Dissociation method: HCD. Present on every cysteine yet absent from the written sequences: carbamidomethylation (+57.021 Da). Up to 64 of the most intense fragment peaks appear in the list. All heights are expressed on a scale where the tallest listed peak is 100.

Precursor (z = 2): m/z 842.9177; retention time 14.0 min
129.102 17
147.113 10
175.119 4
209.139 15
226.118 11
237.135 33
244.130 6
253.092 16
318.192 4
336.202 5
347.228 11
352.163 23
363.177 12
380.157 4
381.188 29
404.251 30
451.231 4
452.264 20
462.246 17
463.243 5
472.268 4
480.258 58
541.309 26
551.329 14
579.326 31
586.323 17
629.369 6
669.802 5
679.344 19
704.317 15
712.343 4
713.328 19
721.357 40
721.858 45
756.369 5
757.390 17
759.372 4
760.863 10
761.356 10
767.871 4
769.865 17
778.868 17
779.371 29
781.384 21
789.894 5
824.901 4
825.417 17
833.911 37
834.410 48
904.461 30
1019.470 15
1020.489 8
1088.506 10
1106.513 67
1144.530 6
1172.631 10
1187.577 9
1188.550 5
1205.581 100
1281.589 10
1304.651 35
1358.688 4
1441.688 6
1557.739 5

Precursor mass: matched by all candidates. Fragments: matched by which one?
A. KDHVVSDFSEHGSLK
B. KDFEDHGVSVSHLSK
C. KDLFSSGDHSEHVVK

Answer: A

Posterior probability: 99%
What each peak is:
- y1-H2O, 129.102
- y1, 147.113
- int(HV-CO), 209.139
- b2-H2O, 226.118
- int(HV), 237.135
- b2, 244.130
- int(DH), 253.092
- int(HVV), 336.202
- y3, 347.228
- int(DHV), 352.163
- b3-H2O, 363.177
- b3, 381.188
- y4, 404.251
- int(DHVV), 451.231
- a4, 452.264
- b4-H2O, 462.246
- b4, 480.258
- y5, 541.309
- a5, 551.329
- b5, 579.326
- b12²⁺, 669.802
- b13-H2O²⁺, 704.317
- b13²⁺, 713.328
- y13²⁺, 721.357
- y13²⁺ 13C, 721.858
- y7, 757.390
- b14-H2O²⁺, 760.863
- b14-NH3²⁺, 761.356
- b14²⁺, 769.865
- y14²⁺, 778.868
- y14²⁺ 13C, 779.371
- b7, 781.384
- prec-H2O²⁺, 833.911
- prec-NH3²⁺, 834.410
- y8, 904.461
- y10-H2O, 1088.506
- y10, 1106.513
- b10, 1144.530
- y11-H2O, 1187.577
- y11-NH3, 1188.550
- y11, 1205.581
- b11, 1281.589
- y12, 1304.651